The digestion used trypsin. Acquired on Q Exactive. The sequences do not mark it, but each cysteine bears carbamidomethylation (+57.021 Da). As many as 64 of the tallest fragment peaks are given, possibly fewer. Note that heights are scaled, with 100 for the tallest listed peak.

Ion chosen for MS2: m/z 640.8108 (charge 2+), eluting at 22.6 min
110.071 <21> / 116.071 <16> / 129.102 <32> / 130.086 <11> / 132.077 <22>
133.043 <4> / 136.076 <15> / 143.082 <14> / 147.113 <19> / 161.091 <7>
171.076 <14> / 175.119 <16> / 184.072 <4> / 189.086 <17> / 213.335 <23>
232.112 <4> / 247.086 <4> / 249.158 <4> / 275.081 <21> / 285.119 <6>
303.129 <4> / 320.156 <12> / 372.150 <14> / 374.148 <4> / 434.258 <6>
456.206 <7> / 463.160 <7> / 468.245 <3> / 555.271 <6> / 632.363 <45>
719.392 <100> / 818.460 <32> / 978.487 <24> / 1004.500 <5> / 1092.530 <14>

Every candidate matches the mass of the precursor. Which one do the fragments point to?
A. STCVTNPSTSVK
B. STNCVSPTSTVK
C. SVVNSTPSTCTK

B, sequence STNCVSPTSTVK. Matched b and y fragment ions: 4 for A, 10 for B and 1 for C.

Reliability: 0.99
Ions assigned: y1-H2O = 129.102 | y1-NH3 = 130.086 | immonium C(cam) = 133.043 | y1 = 147.113 | a2 = 161.091 | b2-H2O = 171.076 | b2 = 189.086 | internal NC-CO = 247.086 | internal NC = 275.081 | b3-H2O = 285.119 | b3 = 303.129 | internal NCV = 374.148 | y4 = 434.258 | b4 = 463.160 | y6 = 632.363 | y7 = 719.392 | y8 = 818.460 | y9 = 978.487 | y10 = 1092.530